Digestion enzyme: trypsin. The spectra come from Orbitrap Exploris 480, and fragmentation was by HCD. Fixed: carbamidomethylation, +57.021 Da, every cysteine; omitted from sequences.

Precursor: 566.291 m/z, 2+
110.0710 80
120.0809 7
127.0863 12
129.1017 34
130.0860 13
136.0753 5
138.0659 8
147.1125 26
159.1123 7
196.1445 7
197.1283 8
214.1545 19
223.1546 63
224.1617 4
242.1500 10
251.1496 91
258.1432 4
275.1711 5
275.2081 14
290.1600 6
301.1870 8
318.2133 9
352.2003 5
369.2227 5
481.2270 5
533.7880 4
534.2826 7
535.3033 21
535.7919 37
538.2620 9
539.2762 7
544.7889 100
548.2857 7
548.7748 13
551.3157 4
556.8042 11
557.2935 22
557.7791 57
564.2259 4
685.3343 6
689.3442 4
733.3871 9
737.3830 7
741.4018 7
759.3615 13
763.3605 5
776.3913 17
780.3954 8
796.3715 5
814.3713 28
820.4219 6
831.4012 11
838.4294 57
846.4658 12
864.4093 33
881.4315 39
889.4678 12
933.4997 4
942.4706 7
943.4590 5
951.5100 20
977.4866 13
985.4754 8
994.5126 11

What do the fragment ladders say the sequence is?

The 2+ precursor ion, m/z 566.291, has neutral mass 1130.567 Da.

y ladder as read from the C-terminus, with water plus a proton (19.018) as the base:
y1 147.1125: +128.0947 = K
y2 318.2133: +171.1008 = K(+43.01)
y ion 780.3954: +462.1821 = a stretch that the mass alone does not identify
y ion 881.4315: +101.0361 = T
y ion 994.5126: +113.0811 = L/I
Delta mass, final y ion to intact peptide (MH+): 137.06 = H

b ions: N-terminus first, starting mass one proton (1.007):
b2 251.1496: +250.1423 = a gap, perhaps H + L/I
b3 352.2003: +101.0507 = T
b ion 538.2620: +186.0617 = a gap, perhaps W, or A + D, or E + G
b ion 685.3343: +147.0723 = F
b ion 814.3713: +129.0370 = E
b ion 985.4754: +171.1041 = K(+43.01)
Step from the final b ion to the whole peptide (MH+ - H2O): 128.09 = K

So far the sequence reads HLT[gap 186.0617]FEK(carb)K, with masses in place of the unread parts. Read L as L or I.

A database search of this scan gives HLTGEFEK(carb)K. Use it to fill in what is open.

GE accounts for the 186.0617 gap (calc. 186.064).
Peptide mass: 1130.572 Da (calculated).

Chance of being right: 90%
Peak assignments: imm(H) 110.07 | imm(F) 120.08 | y1-H2O 129.10 | y1-NH3 130.09 | y1 147.11 | a2 223.15 | b2 251.15 | y2-NH3 301.19 | y2 318.21 | b3 352.20 | b5 538.26 | precursor-H2O²⁺ 557.29 | precursor-NH3²⁺ 557.78 | b6 685.33 | y6-NH3 763.36 | y6 780.40 | b7-H2O 796.37 | b7 814.37 | y7-NH3 864.41 | y7 881.43 | y8-NH3 977.49 | b8 985.48 | y8 994.51